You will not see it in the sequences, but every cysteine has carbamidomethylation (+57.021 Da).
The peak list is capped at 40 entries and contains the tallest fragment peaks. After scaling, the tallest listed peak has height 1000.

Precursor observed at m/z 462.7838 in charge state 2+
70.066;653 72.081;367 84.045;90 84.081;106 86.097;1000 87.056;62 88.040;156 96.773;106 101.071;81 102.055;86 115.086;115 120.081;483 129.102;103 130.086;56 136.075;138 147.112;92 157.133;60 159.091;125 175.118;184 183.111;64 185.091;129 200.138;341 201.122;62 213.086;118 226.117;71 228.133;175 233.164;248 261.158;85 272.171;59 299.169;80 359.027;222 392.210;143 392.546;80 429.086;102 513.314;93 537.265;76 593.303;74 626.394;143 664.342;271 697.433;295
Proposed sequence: NLALQIPR
Match confidence: 98%
Mods: none
Calculated mass: 923.5553 Da
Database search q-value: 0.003
Assigned peaks: 70.066 [imm(P)], 84.045 [imm(Q-NH3)], 86.097 [imm(L/I)], 87.056 [a1+], 101.071 [imm(Q)], 175.118 [y1+], 200.138 [a2+], 228.133 [b2+], 272.171 [y2+], 299.169 [b3+], 513.314 [y4+], 626.394 [y5+], 697.433 [y6+]

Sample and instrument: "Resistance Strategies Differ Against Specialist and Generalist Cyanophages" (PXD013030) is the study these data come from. Sample details: organism: Synechococcus; treatment: cyanophage infection. Cleaved with trypsin. Note that the data were acquired on Q Exactive with HCD fragmentation.